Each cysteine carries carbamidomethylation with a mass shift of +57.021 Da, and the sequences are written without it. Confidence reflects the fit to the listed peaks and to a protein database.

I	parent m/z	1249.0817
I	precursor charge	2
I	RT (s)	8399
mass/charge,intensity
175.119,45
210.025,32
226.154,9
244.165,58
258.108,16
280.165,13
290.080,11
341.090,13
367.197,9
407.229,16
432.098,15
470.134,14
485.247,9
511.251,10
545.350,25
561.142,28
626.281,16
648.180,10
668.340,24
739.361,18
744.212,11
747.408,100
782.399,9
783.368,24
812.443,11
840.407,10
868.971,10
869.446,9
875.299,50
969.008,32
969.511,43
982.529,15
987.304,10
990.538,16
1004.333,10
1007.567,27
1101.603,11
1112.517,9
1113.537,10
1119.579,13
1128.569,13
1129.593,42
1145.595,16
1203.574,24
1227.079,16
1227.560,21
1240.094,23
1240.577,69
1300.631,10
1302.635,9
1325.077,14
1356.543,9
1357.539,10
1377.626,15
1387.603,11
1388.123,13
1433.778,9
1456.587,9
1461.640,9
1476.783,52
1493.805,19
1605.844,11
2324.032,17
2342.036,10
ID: (-17.03)-QCCESNLEPLFEGYIETLRR (0.90)
Mods: cyclisation to pyroglutamate on the N-terminus
Intensity explained: 41%
Bonds covered: 9 of 19
Order not shown by the fragments: Q1-C2, N6-L7, P9-E12, G13-E16, T17-R19
Labelled peaks: 175.119 -> y1+, 290.080 -> int. CE, 432.098 -> b3+, 545.350 -> y4+, 561.142 -> b4+, 648.180 -> b5+, 744.212 -> b6-H2O+, 747.408 -> y12++, 875.299 -> b7+, 969.008 -> y16++, 969.511 -> y16++ isotope, 990.538 -> y8-NH3+, 1004.333 -> b8+, 1007.567 -> y8+, 1113.537 -> y18++, 1119.579 -> y9-NH3+, 1476.783 -> y12-NH3+, 1493.805 -> y12+

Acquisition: Organisms in this study: Homo sapiens and Mus musculus. The enzyme used for digestion was trypsin. Instrument: Q Exactive.